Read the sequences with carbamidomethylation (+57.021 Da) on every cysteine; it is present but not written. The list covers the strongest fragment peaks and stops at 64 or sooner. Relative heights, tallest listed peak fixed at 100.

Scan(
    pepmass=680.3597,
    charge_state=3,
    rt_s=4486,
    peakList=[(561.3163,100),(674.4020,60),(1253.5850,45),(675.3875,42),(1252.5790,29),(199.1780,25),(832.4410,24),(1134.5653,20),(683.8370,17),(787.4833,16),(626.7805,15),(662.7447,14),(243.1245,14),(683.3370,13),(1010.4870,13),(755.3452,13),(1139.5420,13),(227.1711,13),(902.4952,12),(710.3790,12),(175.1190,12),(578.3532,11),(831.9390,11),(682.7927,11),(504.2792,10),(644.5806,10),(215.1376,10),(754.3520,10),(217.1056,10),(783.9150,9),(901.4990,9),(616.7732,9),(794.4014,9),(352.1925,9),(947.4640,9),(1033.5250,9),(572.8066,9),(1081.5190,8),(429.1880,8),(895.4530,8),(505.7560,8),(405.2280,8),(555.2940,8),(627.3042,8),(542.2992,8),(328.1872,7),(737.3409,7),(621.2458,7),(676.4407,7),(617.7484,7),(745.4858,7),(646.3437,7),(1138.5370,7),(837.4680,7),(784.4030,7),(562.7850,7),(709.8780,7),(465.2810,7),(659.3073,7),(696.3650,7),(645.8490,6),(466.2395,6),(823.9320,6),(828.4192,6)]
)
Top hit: LELSHDVTDAGNILGVVMR (98%)
Chemical formula: C87H147N25O29S
Calculated mass: 2038.0517 Da
Share of listed intensity explained: 37%
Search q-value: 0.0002
Taxon: Toxoplasma gondii
Order not shown by the fragments: L1-V7, G15-V16, V17-M18
Peak identities: 175.12 y1, 215.14 a2, 405.23 y3, 561.32 y5, 572.81 y11^2+, 674.40 y6, 683.34 b13^2+, 683.84 b13^2+ M+1, 787.48 y7, 794.40 b7, 895.45 b8, 1010.49 b9, 1081.52 b10, 1138.54 b11, 1252.58 b12

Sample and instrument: Species sampled: Toxoplasma gondii ME49. Proximity-labelling proteomics in Toxoplasma gondii to map protein neighbourhoods of the inner conoid. CF5-TurboID samples were compared with cytosolic TurboID controls, and N- and C-terminal ICAT TurboID fusions were compared with matching controls, with two to three biological replicates each. Conditions of this sample: extract: streptavidin enrichment of biotinylated proteins, in-gel tryptic digest. The proteins had been digested by trypsin.